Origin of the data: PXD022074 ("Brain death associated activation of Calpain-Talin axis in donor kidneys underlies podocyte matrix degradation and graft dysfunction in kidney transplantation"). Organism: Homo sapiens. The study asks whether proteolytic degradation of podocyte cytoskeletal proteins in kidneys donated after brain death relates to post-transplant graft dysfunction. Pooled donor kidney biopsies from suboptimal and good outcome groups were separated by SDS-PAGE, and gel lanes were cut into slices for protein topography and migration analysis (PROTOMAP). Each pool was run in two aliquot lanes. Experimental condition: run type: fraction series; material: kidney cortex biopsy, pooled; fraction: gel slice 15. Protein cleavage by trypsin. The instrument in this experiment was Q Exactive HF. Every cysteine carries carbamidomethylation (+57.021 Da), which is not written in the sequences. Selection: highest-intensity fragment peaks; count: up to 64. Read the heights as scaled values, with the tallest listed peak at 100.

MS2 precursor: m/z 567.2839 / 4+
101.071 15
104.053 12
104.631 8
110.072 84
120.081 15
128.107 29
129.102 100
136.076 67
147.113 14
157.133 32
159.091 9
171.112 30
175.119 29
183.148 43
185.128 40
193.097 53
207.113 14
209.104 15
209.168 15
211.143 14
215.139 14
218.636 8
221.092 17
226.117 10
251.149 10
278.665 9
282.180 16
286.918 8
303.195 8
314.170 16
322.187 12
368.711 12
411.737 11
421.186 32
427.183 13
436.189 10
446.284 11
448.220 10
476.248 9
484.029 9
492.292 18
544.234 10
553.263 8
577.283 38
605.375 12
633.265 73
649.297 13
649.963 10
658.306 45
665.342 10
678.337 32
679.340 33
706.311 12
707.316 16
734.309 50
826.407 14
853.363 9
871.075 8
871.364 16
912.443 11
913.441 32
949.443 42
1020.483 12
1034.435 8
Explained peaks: {"147.113": "y_1 +K", "421.186": "y_3 +CN", "633.265": "y_5 +PD", "734.309": "y_6 +T", "871.364": "y_7 +H", "436.189": "y_7(2+)", "1034.435": "y_8 +Y", "658.306": "y_11(2+) +PLA", "492.292": "b_4", "605.375": "b_5 +L", "303.195": "b_5(2+)", "368.711": "b_6(2+) +M", "129.102": "y_1-18", "853.363": "y_7-18", "427.183": "y_7-18(2+)", "544.234": "y_9-18(2+)", "649.297": "y_11-18(2+)", "128.107": "a_1", "282.180": "PLA internal", "322.187": "AHL internal", "101.071": "Imm-Q", "104.053": "Imm-M", "110.072": "Imm-H", "136.076": "Imm-Y"}
Likeliest peptide: [+42.0106]-LKAHLMSQPLAYHTPDCNK 65%